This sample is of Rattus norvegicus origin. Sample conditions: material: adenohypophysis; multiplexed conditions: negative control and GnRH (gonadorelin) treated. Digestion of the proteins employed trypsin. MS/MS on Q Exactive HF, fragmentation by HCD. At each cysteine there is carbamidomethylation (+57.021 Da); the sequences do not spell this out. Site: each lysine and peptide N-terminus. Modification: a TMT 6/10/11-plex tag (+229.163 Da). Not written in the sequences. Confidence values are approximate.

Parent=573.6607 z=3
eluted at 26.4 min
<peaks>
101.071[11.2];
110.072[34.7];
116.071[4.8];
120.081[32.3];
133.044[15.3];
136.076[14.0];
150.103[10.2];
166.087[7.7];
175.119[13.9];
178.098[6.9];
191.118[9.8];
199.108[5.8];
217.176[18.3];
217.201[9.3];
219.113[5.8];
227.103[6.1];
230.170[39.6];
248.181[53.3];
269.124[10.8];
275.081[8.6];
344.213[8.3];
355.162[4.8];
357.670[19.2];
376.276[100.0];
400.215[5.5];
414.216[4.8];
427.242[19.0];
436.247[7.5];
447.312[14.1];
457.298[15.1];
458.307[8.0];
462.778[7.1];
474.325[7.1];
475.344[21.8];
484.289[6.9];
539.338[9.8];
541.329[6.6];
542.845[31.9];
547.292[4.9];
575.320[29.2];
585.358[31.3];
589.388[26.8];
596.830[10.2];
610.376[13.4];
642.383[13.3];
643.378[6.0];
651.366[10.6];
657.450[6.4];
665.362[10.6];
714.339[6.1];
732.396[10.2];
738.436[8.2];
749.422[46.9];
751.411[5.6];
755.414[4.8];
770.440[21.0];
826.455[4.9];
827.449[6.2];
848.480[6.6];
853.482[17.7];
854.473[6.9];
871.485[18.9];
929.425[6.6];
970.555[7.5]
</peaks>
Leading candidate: NLQGQTVCNVK
Probability correct: 99%
PTMs: only the fixed ones; Monoisotopic mass: 1717.9551 Da; Precursor mass error: +3.0 ppm; Intensity explained: 43%; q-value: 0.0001; Organism: Rattus norvegicus; Observed mass: 1717.960 Da; Residues whose order the peaks leave open: none
Assigned peaks: y1 376.276 | y2 475.344 | y3 589.388 | y4 749.422 | y5 848.480 | b1 344.213 | b2 457.298 | b3 585.358 | b4 642.383 | b5 770.440 | b6 871.485 | b7 970.555 | y4-NH3 732.396 | b6-H2O 853.482 | imm Q 101.071 | imm C(cam) 133.044 | whole tag 230.170